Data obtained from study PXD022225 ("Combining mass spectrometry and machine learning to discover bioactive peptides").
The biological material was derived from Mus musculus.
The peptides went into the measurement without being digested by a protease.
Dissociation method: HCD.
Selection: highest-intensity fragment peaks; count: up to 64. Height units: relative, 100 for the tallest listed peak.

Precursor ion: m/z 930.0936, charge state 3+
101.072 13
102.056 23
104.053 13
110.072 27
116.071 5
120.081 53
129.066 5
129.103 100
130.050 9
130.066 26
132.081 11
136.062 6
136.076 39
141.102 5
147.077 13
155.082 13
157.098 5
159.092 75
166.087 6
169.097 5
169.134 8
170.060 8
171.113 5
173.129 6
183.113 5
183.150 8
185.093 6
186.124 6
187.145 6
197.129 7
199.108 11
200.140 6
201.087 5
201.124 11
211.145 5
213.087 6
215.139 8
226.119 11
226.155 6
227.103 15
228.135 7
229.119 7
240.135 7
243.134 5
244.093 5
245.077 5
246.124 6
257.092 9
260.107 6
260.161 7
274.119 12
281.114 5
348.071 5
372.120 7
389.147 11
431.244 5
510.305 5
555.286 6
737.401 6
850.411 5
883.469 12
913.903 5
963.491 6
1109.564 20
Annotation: 147.077: y1 +Q, 260.161: y2 +L, 510.305: y4 +HL, 883.469: y7 +PFE, 1109.564: y9 +PE, 555.286: y9(2+), 274.119: b2 +WS, 389.147: b3 +D, 129.066: y1-H2O, 130.050: y1-NH3, 243.134: y2-NH3, 246.124: a2, 737.401: int(PFEHLL), 101.072: immonium Q, 102.056: immonium E, 104.053: immonium M, 110.072: immonium H, 120.081: immonium F, 159.092: immonium W
Sequence: WSDWSDSDQIKEAMPEPFEHLLQ, 90%
Source protein: Protachykinin-1 (Tac1, P41539); Residues: 31-53; Protein's organism: Mus musculus; Precursor neutral mass: 2787.259 Da; Order not shown by the fragments: W1-S2, W4-M14, P15-E16, P17-E19, H20-L21